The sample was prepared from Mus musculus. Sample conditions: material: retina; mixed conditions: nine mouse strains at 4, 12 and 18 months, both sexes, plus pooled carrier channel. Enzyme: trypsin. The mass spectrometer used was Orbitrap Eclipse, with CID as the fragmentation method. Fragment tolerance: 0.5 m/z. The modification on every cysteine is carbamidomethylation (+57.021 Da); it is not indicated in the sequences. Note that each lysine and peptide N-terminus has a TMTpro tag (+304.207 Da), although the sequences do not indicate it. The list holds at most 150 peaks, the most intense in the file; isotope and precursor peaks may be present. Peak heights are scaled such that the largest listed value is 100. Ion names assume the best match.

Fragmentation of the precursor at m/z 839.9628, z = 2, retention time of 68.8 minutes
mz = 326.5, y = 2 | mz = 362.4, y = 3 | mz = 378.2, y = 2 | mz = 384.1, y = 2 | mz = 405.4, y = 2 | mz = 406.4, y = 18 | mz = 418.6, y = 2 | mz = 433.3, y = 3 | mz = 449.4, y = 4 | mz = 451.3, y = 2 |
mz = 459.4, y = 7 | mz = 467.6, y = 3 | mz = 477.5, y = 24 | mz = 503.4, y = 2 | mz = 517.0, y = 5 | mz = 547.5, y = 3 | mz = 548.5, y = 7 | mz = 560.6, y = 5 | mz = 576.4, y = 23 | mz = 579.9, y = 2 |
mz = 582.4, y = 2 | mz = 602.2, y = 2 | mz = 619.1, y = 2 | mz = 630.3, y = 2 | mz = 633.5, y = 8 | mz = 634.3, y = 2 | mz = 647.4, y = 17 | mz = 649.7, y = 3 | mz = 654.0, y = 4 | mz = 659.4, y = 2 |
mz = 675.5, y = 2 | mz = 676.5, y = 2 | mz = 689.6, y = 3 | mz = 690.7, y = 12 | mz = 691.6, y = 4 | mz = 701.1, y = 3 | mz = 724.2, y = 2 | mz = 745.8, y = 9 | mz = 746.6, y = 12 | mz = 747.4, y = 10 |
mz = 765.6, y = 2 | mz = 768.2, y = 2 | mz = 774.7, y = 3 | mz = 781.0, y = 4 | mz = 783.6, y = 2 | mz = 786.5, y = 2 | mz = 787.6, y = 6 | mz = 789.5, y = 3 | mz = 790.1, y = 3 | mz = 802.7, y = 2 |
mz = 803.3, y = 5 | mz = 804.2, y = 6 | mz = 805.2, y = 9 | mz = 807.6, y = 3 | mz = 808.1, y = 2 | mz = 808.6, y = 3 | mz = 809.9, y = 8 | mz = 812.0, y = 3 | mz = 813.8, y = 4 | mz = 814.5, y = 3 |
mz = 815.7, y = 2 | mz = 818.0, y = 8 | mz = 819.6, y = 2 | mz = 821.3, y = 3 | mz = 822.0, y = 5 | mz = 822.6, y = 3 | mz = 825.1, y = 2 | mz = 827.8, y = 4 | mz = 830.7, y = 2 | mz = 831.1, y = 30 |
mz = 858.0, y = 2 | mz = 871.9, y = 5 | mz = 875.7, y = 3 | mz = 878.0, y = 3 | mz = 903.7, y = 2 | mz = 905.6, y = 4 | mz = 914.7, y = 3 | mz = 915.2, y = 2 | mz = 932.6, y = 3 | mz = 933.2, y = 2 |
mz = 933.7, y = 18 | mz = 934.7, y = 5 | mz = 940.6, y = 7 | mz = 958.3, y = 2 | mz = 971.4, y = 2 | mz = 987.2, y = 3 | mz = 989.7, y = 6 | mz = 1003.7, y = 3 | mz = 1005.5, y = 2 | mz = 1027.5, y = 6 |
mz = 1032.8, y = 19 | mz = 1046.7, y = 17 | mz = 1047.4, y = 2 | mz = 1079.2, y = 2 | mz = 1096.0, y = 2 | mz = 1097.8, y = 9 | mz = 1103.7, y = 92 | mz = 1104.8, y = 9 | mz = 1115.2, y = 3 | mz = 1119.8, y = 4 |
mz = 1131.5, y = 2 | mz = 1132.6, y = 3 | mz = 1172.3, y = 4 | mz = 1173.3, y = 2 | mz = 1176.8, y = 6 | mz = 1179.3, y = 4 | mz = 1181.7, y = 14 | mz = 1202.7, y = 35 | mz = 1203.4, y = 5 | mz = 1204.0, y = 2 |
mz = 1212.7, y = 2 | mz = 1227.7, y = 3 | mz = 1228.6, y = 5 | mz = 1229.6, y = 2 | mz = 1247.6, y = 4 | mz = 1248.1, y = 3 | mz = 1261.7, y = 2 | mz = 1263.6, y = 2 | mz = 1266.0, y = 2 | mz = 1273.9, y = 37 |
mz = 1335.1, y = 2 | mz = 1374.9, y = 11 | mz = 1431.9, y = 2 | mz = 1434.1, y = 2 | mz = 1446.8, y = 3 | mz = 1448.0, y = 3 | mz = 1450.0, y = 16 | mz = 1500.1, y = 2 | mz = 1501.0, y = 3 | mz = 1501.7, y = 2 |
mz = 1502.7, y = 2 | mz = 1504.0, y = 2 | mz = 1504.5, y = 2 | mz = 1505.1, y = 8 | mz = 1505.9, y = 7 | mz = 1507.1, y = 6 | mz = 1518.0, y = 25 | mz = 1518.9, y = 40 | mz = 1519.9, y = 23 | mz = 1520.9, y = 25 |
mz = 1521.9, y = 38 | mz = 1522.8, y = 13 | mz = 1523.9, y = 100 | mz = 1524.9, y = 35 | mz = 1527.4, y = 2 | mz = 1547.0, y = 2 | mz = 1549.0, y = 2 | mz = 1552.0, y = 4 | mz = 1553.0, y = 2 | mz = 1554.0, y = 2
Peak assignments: b1 406.4; a2 449.4; b2-H2O 459.4; b2 477.5; a3 548.5; y6 560.6; b3 576.4; b4 633.5; b4 isotope 634.3; y7 647.4; b5 690.7; b5 isotope 691.6; y8 746.6; parent-H2O²⁺ 831.1; y9-H2O 914.7; y9 932.6; b7 933.7; b7 isotope 934.7; y10 989.7; b8 1032.8; y11 1046.7; y12 1103.7; y12 isotope 1104.8; b9 1119.8; b10 1176.8; y13 1202.7; y14 1273.9; b14 1505.1; b14 isotope 1505.9
Peptide matches:
1. TAVGGGWVSGASVAR (firm)
Monoisotopic mass: 1677.9123 Da
Mass error: -0.8 ppm
Matched intensity: 39%
Bonds covered: 11 of 14
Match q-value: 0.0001
Residues the ladder does not order: A11-A14